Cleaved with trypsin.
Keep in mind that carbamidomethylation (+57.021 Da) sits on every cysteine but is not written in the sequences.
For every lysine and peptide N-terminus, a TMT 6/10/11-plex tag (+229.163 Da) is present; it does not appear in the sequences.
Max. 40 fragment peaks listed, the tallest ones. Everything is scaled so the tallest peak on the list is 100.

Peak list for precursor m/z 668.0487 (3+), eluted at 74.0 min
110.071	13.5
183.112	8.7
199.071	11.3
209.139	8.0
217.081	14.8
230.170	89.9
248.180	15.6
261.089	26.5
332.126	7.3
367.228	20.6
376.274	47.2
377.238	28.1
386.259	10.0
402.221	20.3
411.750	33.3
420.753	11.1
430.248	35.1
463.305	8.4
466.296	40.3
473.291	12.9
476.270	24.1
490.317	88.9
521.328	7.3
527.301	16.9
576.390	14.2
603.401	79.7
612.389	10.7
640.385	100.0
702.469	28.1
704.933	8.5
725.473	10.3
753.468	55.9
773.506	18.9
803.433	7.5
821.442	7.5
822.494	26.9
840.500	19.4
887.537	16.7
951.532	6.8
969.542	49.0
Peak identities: 376.27 y1, 490.32 y2, 603.40 y3, 702.47 y4, 773.51 y5, 430.25 b2, 527.30 b3, 640.39 b4, 753.47 b5, 840.50 b6, 969.54 b7, 473.29 y2-NH3, 822.49 b6-H2O, 951.53 b7-H2O, 612.39 a4, 725.47 a5, 199.07 int. SE-H2O, 217.08 int. SE, 261.09 int. EM, 332.13 int. MEA, 230.17 tag ion
Suggested sequence: AEPLISEMEAVINK - 0.99
Molecular formula: C83[13C]8H154N18[15N]2O27S
Backbone bonds with an ion: 11 of 13
Precursor neutral mass: 2001.124 Da
Stretches of unproven order: A1-E2, M8-E9